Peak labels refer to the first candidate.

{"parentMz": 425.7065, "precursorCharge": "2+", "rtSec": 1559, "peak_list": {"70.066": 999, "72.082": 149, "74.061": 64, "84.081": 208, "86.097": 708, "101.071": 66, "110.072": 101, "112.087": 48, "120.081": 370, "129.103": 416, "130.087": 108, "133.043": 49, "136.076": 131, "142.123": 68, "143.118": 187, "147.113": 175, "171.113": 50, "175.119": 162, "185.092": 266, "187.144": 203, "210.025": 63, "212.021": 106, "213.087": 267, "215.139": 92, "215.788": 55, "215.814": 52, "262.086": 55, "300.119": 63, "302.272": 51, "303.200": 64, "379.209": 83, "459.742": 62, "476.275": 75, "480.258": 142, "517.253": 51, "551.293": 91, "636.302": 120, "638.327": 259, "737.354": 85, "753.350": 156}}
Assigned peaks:
- y1 +R, 175.119
- y3 +FG, 379.209
- y4 +T, 480.258
- y5 +A, 551.293
- y6 +S, 638.327
- y7 +D, 753.350
- b2 +PD, 213.087
- b3 +S, 300.119
- a2, 185.092
- Imm-P, 70.066
- Imm-T, 74.061
- Imm-R-NH3, 112.087
- Imm-F, 120.081
Ranked matches:
1. PDSATFGR (confidence 99%)
Precursor error: +0.4 ppm; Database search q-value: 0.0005; Species: Ectocarpus siliculosus; Specificity: one end was not made by the enzyme

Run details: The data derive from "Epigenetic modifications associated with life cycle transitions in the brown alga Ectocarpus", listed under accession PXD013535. The analysed material came from Ectocarpus siliculosus. Digestion enzyme: trypsin. Spectra from Q Exactive HF-X, fragmentation method HCD.